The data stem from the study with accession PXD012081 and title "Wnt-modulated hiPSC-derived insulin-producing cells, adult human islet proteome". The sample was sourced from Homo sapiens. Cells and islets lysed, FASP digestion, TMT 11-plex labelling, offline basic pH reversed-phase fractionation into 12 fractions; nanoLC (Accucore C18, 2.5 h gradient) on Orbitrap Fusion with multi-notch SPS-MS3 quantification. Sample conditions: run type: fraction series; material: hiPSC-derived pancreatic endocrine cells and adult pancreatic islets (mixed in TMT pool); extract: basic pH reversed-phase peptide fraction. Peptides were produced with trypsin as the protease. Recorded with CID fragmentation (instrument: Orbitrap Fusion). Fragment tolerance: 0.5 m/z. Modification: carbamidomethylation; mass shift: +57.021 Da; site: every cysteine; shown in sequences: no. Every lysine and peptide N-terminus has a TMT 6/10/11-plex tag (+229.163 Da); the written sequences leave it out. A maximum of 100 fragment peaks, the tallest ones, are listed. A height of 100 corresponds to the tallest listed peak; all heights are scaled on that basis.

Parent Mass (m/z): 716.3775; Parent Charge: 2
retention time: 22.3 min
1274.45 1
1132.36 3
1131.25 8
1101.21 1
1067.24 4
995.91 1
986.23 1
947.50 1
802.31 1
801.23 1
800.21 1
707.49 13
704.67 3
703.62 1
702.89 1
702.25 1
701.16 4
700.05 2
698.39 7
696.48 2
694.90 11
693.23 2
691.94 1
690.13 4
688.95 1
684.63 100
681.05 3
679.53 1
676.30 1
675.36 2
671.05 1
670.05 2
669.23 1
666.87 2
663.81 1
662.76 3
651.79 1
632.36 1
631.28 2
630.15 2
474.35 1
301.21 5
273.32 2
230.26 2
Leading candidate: APSPSGLM[+15.9949]SPSR
Match confidence: 90%
Could also be: none
Mods: oxidation on M8 | Formula: C57[13C]4H103N16[15N]O20S | Calculated monoisotopic mass: 1430.7391 Da | Precursor error: +1.0 ppm | Intensity explained: 12% | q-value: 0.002 | Source protein: Calmodulin-regulated spectrin-associated protein 3 (CAMSAP3, Q9P1Y5) | Location: 1072-1083 | Order not fixed by the main ion series: P2-R12
Fragment annotation: {"707.49": "precursor-18(2+)", "698.39": "a6", "301.21": "b1"}